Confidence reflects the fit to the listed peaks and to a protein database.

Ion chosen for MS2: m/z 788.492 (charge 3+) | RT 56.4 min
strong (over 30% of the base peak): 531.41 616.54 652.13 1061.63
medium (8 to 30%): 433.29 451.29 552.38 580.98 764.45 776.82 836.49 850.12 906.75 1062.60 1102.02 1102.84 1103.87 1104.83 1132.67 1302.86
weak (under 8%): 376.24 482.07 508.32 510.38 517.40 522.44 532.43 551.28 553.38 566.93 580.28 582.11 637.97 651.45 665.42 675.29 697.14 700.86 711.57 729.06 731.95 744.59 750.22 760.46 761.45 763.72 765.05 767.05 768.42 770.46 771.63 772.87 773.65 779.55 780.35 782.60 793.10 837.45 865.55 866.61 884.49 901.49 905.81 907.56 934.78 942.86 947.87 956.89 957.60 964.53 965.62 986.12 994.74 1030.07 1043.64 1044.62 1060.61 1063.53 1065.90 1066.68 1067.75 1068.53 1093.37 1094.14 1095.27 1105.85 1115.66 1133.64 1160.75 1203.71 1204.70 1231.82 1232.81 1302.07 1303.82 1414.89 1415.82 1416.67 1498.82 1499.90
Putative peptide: (tmtpro)-AGK(tmtpro)PVVAAPGAGNLTK(tmtpro) - secure, 99%
Formula: C88[13C]21H186N22[15N]6O28 | Calculated mass: 2362.4518 Da | Species: Homo sapiens | Neutral mass: 2362.454 Da | Stretches of unproven order: G2-K3, P4-V6
Ion assignments: 451.29 = y1+ | 531.41 = y8++ or b5++ | 552.38 = y2+ | 553.38 = y2+ iso1 | 566.93 = y9++ | 580.98 = b6++ | 616.54 = b7++ | 652.13 = b8++ or y11++ | 665.42 = y3+ | 729.06 = b10++ | 764.45 = b11++ | 779.55 = y4+ | 780.35 = y4+ iso1 | 836.49 = y5+ | 837.45 = y5+ iso1 | 850.12 = b13++ | 865.55 = b3+ | 866.61 = b3+ iso1 | 906.75 = b14++ | 964.53 = y7+ | 965.62 = y7+ iso1 | 994.74 = y15++ | 1061.63 = y8+ | 1062.60 = y8+ iso1 | 1132.67 = y9+ | 1133.64 = y9+ iso1 | 1160.75 = b6+ | 1203.71 = y10+ | 1204.70 = y10+ iso1 | 1231.82 = b7+ | 1232.81 = b7+ iso1 | 1302.86 = b8+ or y11+ | 1498.82 = y13+ | 1499.90 = y13+ iso1

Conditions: The specimen is from Homo sapiens. Streptavidin pull-down of biotinylated proteins, on-bead LysC/trypsin digestion, TMTpro 16-plex labelling, high-pH reversed-phase fractionation into 5 fractions; nanoLC C18 on Orbitrap Fusion Lumos, SPS-MS3 reporter quantitation. Digestion was done with trypsin. Spectra were recorded on Orbitrap Fusion Lumos using CID fragmentation. Fragment masses are of low resolution, good to about 0.5 m/z.